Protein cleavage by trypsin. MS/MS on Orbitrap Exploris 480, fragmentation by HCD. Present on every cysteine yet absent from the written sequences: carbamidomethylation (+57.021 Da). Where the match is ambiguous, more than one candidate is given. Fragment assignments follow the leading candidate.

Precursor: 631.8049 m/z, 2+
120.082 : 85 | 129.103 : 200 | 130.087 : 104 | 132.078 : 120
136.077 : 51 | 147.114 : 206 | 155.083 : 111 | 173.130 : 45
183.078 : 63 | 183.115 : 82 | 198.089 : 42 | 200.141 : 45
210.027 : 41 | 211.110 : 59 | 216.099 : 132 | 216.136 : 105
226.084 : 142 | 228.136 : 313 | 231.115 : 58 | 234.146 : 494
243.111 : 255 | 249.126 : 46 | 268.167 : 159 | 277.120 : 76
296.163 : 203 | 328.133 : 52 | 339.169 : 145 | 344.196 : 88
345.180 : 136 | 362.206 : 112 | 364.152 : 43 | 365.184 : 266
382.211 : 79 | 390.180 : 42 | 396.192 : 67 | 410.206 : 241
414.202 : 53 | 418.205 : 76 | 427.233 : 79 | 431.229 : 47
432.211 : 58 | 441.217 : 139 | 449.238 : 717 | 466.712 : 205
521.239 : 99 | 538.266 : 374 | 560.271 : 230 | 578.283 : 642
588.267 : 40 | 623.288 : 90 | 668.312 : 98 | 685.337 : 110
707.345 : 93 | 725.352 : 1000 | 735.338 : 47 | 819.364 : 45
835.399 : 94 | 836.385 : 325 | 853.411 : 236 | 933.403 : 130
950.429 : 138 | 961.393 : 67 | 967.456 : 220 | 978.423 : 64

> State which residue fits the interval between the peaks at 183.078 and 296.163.
It works out to 113.085, which fits leucine or isoleucine (L/I) (residue mass 113.084).

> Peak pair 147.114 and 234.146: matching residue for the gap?
Gap: 87.032 | Match: serine (S) | Residue mass: 87.032

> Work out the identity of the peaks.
{"147.114": "y1 +K", "234.146": "y2 +S", "362.206": "y3 +Q", "449.238": "y4 +S", "578.283": "y5 +E", "725.352": "y6 +F", "853.411": "y7 +Q", "967.456": "y8 +N", "183.078": "b2 +[Gln->pyro-Glu]-QA", "296.163": "b3 +L", "410.206": "b4 +N", "538.266": "b5 +Q", "685.337": "b6 +F", "129.103": "y1-H2O", "130.087": "y1-NH3", "216.136": "y2-H2O", "344.196": "y3-H2O", "345.180": "y3-NH3", "431.229": "y4-H2O", "432.211": "y4-NH3", "560.271": "y5-H2O", "707.345": "y6-H2O", "835.399": "y7-H2O", "836.385": "y7-NH3", "418.205": "y7-H2O++", "950.429": "y8-NH3", "521.239": "b5-NH3", "668.312": "b6-NH3", "155.083": "a2", "268.167": "a3", "382.211": "a4", "198.089": "int(SQ-H2O)", "200.141": "int(LN-CO)", "216.099": "int(SQ)", "228.136": "int(LN)", "243.111": "int(NQ)", "249.126": "int(FE-CO)", "277.120": "int(FE)", "364.152": "int(FES)", "390.180": "int(NQF)", "427.233": "int(ALNQ)", "120.082": "immonium F"}

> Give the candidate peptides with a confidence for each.
[Gln->pyro-Glu]-QALNQFESQSK
Confidence: 99%
Other contenders: none in contention